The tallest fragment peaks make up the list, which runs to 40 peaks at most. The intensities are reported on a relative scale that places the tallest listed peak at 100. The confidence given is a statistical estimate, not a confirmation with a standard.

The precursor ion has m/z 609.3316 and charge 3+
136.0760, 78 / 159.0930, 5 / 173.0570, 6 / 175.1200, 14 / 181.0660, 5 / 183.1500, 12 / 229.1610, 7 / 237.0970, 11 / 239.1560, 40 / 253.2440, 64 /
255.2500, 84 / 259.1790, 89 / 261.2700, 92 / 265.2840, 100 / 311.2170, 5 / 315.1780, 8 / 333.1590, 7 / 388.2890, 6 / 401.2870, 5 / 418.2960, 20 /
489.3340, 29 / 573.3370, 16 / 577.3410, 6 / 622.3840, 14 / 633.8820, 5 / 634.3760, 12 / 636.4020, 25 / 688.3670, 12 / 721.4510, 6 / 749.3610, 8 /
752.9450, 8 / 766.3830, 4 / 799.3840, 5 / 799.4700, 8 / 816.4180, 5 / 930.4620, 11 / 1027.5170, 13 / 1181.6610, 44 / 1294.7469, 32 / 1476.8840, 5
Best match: [+304.2071]-LAFYPNQDGDILR 99%
Mods: a TMTpro tag on the N-terminus; Formula: C77[13C]7H129N19[15N]2O24; Bonds covered: 10 of 12; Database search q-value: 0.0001; Precursor neutral mass: 1824.973 Da; Residues the ladder does not order: G9-D10
Annotated peaks: imm(Y) = 136.0760; b2 = 489.3340; b3 = 636.4020; b1 = 418.2960; y5 = 573.3370; y1 = 175.1200; y9 = 1027.5170; y6 = 688.3670; y8 = 930.4620; b4 = 799.4700; y3 = 401.2870; y7 = 816.4180; y7-NH3 = 799.3840

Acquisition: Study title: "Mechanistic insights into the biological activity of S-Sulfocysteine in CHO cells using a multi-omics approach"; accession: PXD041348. The specimen is from Cricetulus griseus. Experimental condition: run type: fraction series; strain: CHO-K1 GS; material: cells; extract: tryptic peptides, high pH reversed-phase fraction; fraction: fraction 3. Digestion protease: trypsin. Instrument used: timsTOF Pro.